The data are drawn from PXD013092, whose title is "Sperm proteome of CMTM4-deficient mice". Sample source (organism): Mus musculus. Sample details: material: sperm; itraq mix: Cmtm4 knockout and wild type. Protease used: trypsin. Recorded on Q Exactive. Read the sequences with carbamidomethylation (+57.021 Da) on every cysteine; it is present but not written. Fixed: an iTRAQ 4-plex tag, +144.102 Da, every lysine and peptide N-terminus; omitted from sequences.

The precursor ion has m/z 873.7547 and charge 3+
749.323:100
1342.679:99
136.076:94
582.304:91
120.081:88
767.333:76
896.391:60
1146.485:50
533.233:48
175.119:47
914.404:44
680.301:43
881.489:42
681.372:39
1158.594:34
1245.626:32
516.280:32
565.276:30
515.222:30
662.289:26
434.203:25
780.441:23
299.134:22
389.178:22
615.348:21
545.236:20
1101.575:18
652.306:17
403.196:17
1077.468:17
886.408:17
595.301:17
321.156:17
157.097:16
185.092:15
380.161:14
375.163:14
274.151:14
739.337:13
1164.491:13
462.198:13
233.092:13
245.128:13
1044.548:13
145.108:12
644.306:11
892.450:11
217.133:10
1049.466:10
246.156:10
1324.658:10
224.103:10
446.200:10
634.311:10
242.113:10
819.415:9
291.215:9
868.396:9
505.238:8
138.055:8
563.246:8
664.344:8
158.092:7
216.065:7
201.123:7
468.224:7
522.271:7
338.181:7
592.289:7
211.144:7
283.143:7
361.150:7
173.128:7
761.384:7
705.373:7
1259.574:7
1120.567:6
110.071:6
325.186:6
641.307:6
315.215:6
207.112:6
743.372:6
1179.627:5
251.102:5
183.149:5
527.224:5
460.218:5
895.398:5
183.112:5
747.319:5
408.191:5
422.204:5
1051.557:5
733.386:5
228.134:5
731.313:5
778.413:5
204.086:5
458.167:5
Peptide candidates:
#1 EDGSFSFYSLPSGGYTVVPFYR | 99%
Modifications: only the fixed ones
Molecular formula: C121[13C]3H171N26[15N]O36
Calculated monoisotopic mass: 2618.2451 Da
Precursor error: -1.1 ppm
Matched intensity: 81%
Cleavages seen: 20 of 21
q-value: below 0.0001
Protein match: BOS complex subunit NOMO1 (Nomo1, Q6GQT9)
Precursor neutral mass: 2618.242 Da
Order not shown by the fragments: P19-F20
Annotation: [(749.323, "b6-H2O"), (1342.679, "y12"), (136.076, "immonium Y"), (582.304, "y4"), (120.081, "immonium F"), (767.333, "b6"), (896.391, "b7-H2O"), (1146.485, "b9-H2O"), (533.233, "b4"), (175.119, "y1"), (914.404, "b7"), (680.301, "b5"), (881.489, "y7"), (681.372, "y5"), (1158.594, "y10"), (1245.626, "y11"), (565.276, "y4-NH3"), (515.222, "b4-H2O"), (662.289, "b5-H2O"), (780.441, "y6"), (299.134, "int(PSGG)"), (389.178, "b2"), (545.236, "int(FSFY)"), (1101.575, "y9"), (652.306, "a5"), (1077.468, "b8"), (886.408, "a7"), (321.156, "y2-NH3"), (157.097, "int(PS-CO)"), (185.092, "int(PS)"), (274.151, "b1"), (739.337, "a6"), (1164.491, "b9"), (462.198, "int(PSGGY)"), (233.092, "int(YS-H2O)"), (245.128, "int(PF)"), (1044.548, "y8"), (145.108, "whole tag"), (217.133, "int(PF-CO)"), (1049.466, "a8"), (246.156, "a1"), (1324.658, "y12-H2O"), (224.103, "int(PSG-H2O)"), (446.200, "b3"), (242.113, "int(PSG)"), (505.238, "a4"), (563.246, "int(PSGGYT)"), (664.344, "y5-NH3"), (158.092, "y1-NH3"), (201.123, "int(SL)"), (468.224, "y3-NH3"), (338.181, "y2"), (211.144, "int(LP)"), (283.143, "y4-NH3++"), (173.128, "int(SL-CO)"), (1259.574, "b10-H2O"), (251.102, "int(YS)"), (183.149, "int(LP-CO)"), (183.112, "int(SL-H2O)"), (408.191, "int(PFY)")]